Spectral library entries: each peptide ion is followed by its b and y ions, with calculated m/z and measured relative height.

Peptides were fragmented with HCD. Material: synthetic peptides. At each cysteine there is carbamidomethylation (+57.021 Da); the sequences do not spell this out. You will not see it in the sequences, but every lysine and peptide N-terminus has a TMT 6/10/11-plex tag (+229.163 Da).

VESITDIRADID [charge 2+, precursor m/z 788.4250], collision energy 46
134.045=5 [y(1)];247.129=9 [y(2)];329.239=48 [b(1)];458.281=55 [b(2)];545.313=80 [b(3)]
589.294=9 [y(5)];658.397=32 [b(4)];665.364=6 [b(10)++];702.378=96 [y(6)];759.445=13 [b(5)]
874.472=100 [b(6)];987.556=6 [b(7)];1118.569=7 [y(10)]

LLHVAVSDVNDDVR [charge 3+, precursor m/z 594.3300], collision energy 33
175.119=19 [y(1)];274.187=55 [y(2)];297.202=100 [b(3)++];343.254=11 [b(1)];346.736=45 [b(4)++]
382.255=57 [b(5)++];389.214=8 [y(3)];431.789=8 [b(6)++];456.338=59 [b(2)];475.305=2 [b(7)++]
504.241=3 [y(4)];532.819=11 [b(8)++];593.397=70 [b(3)];618.284=10 [y(5)];692.466=4 [b(4)]
717.353=25 [y(6)];763.503=7 [b(5)];832.380=14 [y(7)];919.412=45 [y(8)];1018.480=25 [y(9)]
1089.517=30 [y(10)];1188.585=2 [y(11)]

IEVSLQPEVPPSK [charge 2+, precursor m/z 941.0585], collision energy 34
343.254=9 [b(1)];376.276=7 [y(1)];463.308=2 [y(2)];472.297=21 [b(2)];560.361=8 [y(3)]
571.365=14 [b(3)];657.413=100 [y(4)];658.397=30 [b(4)];756.482=7 [y(5)];771.481=14 [b(5)]
899.540=34 [b(6)];982.577=20 [y(7)];1110.636=1 [y(8)];1125.635=8 [b(8)];1224.704=8 [b(9)]
1310.752=1 [y(10)]

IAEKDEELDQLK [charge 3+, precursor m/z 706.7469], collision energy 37
343.254=31 [b(1)];376.276=54 [y(1)];414.291=14 [b(2)];450.800=8 [b(4)++];489.360=25 [y(2)]
508.313=74 [b(5)++];543.334=15 [b(3)];572.834=23 [b(6)++];617.418=62 [y(3)];637.356=50 [b(7)++]
693.898=15 [b(8)++];732.445=25 [y(4)];751.411=100 [b(9)++];788.453=13 [y(9)++];815.440=34 [b(10)++]
845.529=17 [y(5)];852.975=9 [y(10)++];871.982=13 [b(11)++];888.493=39 [y(11)++];900.592=1 [b(4)]
974.572=11 [y(6)];1015.619=6 [b(5)];1103.615=19 [y(7)];1144.661=2 [b(6)];1218.641=8 [y(8)]
1273.704=5 [b(7)];1386.788=2 [b(8)];1501.815=7 [b(9)];1629.874=2 [b(10)]

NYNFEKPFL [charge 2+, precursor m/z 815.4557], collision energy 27
344.213=16 [b(1)];376.223=11 [y(3)];507.276=13 [b(2)];621.319=9 [b(3)];627.848=100 [b(6)++]
676.374=6 [b(7)++];733.481=21 [y(4)];749.908=48 [b(8)++];768.388=6 [b(4)];862.524=9 [y(5)]
897.430=19 [b(5)];1009.592=6 [y(6)];1123.635=7 [y(7)];1254.688=7 [b(6)];1286.698=7 [y(8)]

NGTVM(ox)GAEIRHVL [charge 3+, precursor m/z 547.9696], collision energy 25
231.170=9 [y(2)];447.761=9 [y(8)++];502.282=18 [b(3)];521.279=27 [y(9)++];601.351=45 [b(4)]
637.414=9 [y(5)];637.840=9 [b(10)++];706.369=100 [b(11)++];766.457=18 [y(6)];894.516=27 [y(8)]

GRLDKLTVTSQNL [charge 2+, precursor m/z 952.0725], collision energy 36
132.102=5 [y(1)];246.145=12 [y(2)];443.293=9 [b(2)];556.377=7 [b(3)];571.377=16 [b(6)++]
621.900=31 [b(7)++];671.404=100 [b(4)];721.958=26 [b(9)++];765.474=30 [b(10)++];829.504=45 [b(11)++]
886.525=64 [b(12)++];1232.741=17 [y(9)]

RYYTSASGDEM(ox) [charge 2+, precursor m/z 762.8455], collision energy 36
166.053=21 [y(1)];295.096=4 [y(2)];386.271=4 [b(1)];410.123=1 [y(3)];450.742=5 [b(5)++]
486.261=6 [b(6)++];529.777=6 [b(7)++];554.176=2 [y(5)];558.288=4 [b(8)++];615.801=100 [b(9)++]
680.323=23 [b(10)++];712.398=2 [b(3)];813.446=2 [b(4)];900.478=2 [b(5)];971.515=4 [b(6)]
1058.547=3 [b(7)];1115.568=2 [b(8)];1230.595=10 [b(9)];1359.638=2 [b(10)]

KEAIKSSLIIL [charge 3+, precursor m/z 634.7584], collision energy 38
132.102=8 [y(1)];245.186=20 [y(2)];294.218=3 [b(1)++];358.739=15 [b(2)++];394.258=8 [b(3)++]
450.800=5 [b(4)++];629.429=8 [b(5)++];658.424=3 [y(10)++];672.945=8 [b(6)++];716.471=50 [b(2)]
773.003=100 [b(8)++];829.545=63 [b(9)++];886.087=5 [b(10)++]